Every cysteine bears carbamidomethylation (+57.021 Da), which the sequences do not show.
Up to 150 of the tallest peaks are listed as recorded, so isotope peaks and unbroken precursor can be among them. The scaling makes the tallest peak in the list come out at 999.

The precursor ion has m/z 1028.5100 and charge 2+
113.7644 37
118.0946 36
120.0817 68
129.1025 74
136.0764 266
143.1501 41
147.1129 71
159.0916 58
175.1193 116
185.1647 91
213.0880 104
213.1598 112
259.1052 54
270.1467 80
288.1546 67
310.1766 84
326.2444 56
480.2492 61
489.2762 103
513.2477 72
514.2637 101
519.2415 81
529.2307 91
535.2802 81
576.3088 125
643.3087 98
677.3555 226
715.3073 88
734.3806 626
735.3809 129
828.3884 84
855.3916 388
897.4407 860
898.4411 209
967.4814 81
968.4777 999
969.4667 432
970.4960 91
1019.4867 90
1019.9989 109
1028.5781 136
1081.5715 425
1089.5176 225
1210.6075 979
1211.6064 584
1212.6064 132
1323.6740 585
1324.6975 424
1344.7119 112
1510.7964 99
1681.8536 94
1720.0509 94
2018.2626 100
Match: TSVSGNWIEIAYGTSSGAVR isolated at M+1
Confidence: fairly high
Alternatives: n/a
Calculated mass: 2054.0069 Da; Explained intensity: 66%; Taxon: Homo sapiens
Matched peaks: imm. Y = 136.0764, imm. W = 159.0916, y1 = 175.1193, internal-SGN = 259.1052, b3-H2O = 270.1467, b3 = 288.1546, y5 = 489.2762, b6-NH3 = 529.2307, y6 = 576.3088, y7 = 677.3555, b7-NH3 = 715.3073, y8 = 734.3806, y8 iso1 = 735.3809, b8-NH3 = 828.3884, y9 = 897.4407, y9 iso1 = 898.4411, y10 = 968.4777, precursor-NH3++ = 1019.4867, y11 = 1081.5715, y12 = 1210.6075, y12 iso1 = 1211.6064, y12 iso2 = 1212.6064, y13 = 1323.6740

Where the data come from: Species: Homo sapiens. Proteolysis: trypsin. The method of fragmentation was HCD.